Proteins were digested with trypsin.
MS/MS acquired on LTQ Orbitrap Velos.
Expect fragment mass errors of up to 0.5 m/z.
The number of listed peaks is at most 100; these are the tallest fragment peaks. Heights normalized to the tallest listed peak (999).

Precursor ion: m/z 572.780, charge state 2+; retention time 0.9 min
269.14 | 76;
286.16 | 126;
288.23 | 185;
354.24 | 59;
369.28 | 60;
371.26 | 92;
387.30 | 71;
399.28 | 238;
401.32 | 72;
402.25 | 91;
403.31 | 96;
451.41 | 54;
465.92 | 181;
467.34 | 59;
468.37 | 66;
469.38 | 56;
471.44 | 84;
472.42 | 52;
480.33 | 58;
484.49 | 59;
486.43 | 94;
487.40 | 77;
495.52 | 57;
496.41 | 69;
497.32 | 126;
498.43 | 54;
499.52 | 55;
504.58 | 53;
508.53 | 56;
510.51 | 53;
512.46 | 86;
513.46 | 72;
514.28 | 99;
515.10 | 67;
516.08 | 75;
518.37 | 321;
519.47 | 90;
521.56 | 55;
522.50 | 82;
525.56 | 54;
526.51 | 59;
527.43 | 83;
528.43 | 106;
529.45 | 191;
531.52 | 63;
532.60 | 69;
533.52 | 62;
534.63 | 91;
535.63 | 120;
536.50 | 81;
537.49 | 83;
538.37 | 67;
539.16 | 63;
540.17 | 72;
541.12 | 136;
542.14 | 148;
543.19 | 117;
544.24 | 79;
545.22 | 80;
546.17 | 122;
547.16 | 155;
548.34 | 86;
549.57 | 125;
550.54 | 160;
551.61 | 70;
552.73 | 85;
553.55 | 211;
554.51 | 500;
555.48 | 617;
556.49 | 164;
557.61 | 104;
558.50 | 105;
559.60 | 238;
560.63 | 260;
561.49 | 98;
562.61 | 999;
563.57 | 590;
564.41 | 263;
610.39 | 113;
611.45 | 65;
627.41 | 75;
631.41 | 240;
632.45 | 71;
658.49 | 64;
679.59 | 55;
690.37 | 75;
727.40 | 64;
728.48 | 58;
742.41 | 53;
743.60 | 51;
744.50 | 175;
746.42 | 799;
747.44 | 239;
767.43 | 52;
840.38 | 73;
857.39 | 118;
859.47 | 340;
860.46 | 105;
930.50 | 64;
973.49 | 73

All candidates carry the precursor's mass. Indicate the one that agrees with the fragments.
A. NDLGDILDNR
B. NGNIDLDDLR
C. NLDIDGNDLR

B; NGNIDLDDLR.

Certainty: secure, 99%
Annotated peaks: y2 +LR 288.23; y3 +D 403.31; y4 +D 518.37; y5 +L 631.41; y6 +D 746.42; y7 +I 859.47; y8 +N 973.49; b3 +NGN 286.16; b4 +I 399.28; b5 +D 514.28; b6 +L 627.41; b7 +D 742.41; b8 +D 857.39; b3-NH3 269.14; b8-NH3 840.38; a4 371.26; y4 iso1 519.47; y5 iso1 632.45; y6 iso1 747.44; y7 iso1 860.46